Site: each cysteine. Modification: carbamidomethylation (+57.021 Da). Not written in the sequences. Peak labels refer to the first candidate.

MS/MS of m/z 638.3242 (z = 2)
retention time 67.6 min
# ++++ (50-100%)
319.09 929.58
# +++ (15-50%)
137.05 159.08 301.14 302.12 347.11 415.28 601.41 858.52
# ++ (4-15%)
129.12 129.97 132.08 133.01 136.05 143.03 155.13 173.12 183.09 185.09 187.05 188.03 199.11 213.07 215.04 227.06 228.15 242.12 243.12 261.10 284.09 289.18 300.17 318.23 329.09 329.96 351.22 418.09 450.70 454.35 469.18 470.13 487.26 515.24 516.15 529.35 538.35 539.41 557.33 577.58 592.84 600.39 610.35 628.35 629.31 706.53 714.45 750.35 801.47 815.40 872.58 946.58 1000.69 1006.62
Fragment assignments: 137.05 is y1-H2O, 155.13 is y1, 159.08 is immonium W, 284.09 is y2-H2O, 302.12 is y2, 319.09 is a2, 329.09 is b2-H2O, 347.11 is b2, 415.28 is y3, 418.09 is b3, 601.41 is y4, 629.31 is precursor-H2O^2, 714.45 is y5, 801.47 is y6, 858.52 is y7, 929.58 is y8
Leading candidate: CWAGSLWLFK[+8.0142] - high, 99%
Calculated mass: 1274.6361 Da | Explained intensity: 50% | Bond coverage: 8 of 9 | Source protein: Methylosome protein WDR77 (WDR77, Q9BQA1) | Position in protein: 53-62 | Observed mass: 1274.634 Da

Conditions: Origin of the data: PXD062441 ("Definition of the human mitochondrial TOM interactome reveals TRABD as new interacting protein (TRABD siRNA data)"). This sample is of Homo sapiens origin. SILAC-labelled HEK293 Flp-In T-REx cells, siRNA knockdown for 72 h, equal lysate amounts mixed, urea lysis, reduction/alkylation, tryptic in-solution digestion; Vanquish Neo UHPLC coupled to Orbitrap Ascend Tribrid. Recorded for this sample: strain: HEK293 Flp-In T-REx; material: whole cell lysate; medium: SILAC DMEM high glucose with 10% dialyzed FBS; time: 72 h after siRNA transfection; silac mix: TRABD siRNA versus non-targeting siRNA. Digestion protease: trypsin. Run on Orbitrap Ascend, fragmented with HCD. MS2 resolution: low (0.5 m/z tolerance).